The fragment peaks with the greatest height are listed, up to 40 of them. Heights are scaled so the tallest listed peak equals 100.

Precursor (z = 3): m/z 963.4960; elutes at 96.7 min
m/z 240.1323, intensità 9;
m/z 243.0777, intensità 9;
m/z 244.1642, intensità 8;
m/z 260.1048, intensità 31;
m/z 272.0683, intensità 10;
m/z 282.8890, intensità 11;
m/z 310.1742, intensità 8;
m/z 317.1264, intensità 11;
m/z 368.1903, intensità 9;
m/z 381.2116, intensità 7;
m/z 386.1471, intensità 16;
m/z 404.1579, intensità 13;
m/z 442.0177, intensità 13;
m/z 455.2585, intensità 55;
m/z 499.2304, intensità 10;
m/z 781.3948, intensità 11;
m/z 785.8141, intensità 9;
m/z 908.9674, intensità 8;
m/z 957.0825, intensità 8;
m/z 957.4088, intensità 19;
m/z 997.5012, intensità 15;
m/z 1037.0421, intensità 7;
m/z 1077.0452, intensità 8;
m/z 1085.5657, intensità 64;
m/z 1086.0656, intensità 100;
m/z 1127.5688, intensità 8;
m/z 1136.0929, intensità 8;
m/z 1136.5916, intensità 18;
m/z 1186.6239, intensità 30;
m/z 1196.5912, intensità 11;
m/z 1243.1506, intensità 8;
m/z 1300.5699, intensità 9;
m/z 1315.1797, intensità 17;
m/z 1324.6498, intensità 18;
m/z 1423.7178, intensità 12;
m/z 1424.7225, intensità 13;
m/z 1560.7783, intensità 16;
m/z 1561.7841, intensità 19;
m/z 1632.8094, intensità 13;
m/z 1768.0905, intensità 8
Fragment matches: b2-NH3 = 243.0777 | y2 = 244.1642 | b2 = 260.1048 | b3 = 317.1264 | b4-H2O = 386.1471 | b4 = 404.1579 | y5 = 455.2585 | b5-H2O = 499.2304 | y10 = 997.5012 | y21^2+ = 1037.0421 | y22-NH3^2+ = 1077.0452 | y22^2+ = 1085.5657 | y22^2+ iso1 = 1086.0656 | y23-NH3^2+ = 1127.5688 | y23^2+ = 1136.0929 | y23^2+ iso1 = 1136.5916 | y12 = 1196.5912 | y25^2+ = 1243.1506 | y27^2+ = 1315.1797 | y13 = 1324.6498 | y14 = 1423.7178 | y14 iso1 = 1424.7225 | y15 = 1560.7783 | y15 iso1 = 1561.7841
Best hit: MQGSITTPGSLALAHVQAQAQSQQPGGPK (prob. 0.99)
Mods: none
Elemental formula: C122H202N38O41S
Mass error: +1.8 ppm
Bond coverage: 13 of 28
Protein match: CCR4-NOT transcription complex, subunit 1 (CNOT1, A0A671VEX5)
Protein's organism: Sparus aurata
Precursor neutral mass: 2887.466 Da

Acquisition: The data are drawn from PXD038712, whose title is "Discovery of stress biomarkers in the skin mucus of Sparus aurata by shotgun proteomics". Organism(s): Sparus aurata. The sample: material: skin mucus; treatment: repeated net-handling. Proteins were cut into peptides with trypsin. Instrument for these spectra: Q Exactive.